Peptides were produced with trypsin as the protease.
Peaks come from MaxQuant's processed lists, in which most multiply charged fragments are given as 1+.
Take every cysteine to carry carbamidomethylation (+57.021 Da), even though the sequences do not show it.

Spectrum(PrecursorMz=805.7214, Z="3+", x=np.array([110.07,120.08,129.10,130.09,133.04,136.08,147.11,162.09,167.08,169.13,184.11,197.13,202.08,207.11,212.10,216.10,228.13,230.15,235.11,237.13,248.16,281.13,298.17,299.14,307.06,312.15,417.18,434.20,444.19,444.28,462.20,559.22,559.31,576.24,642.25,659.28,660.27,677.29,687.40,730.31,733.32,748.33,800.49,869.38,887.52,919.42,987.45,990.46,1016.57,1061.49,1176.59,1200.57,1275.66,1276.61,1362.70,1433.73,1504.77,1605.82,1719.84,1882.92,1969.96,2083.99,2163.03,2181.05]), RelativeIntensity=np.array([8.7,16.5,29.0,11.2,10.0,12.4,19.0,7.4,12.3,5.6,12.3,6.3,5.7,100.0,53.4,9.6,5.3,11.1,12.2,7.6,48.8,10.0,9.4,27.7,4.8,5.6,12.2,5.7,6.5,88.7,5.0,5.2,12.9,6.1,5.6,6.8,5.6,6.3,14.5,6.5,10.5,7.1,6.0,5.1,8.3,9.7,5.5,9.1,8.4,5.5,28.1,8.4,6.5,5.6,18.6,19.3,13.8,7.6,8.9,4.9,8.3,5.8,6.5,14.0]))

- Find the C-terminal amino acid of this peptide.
  Lysine, symbol K.

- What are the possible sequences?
  1. SFPNSYNTAASVCESIKDPVTK (firm)

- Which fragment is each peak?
  207.11 = a2, 444.28 = y4, 212.10 = internal-PN, 248.16 = y2, 129.10 = y1-H2O, 1176.59 = y10, 299.14 = internal-PNS, 1433.73 = y13, 147.11 = y1, 1362.70 = y12, 120.08 = Imm-F, 687.40 = y6, 2181.05 = y20, 1504.77 = y14, 559.31 = y5, 136.08 = Imm-Y, 184.11 = internal-PN-CO, 235.11 = b2, 130.09 = y1-NH3, 230.15 = y2-H2O, 281.13 = internal-PNS-H2O, 133.04 = Imm-C(cam), 216.10 = internal-NT, 298.17 = internal-PVT, 1016.57 = y9, 887.52 = y8, 1969.96 = y18, 1605.82 = y15, 2163.03 = y20-H2O, 1275.66 = y11, 197.13 = internal-PV, 677.29 = internal-PNSYNT, 576.24 = internal-PNSYN, 800.49 = y7, 2083.99 = y19, 202.08 = internal-NS, 169.13 = internal-PV-CO, 462.20 = internal-PNSY, 1882.92 = y17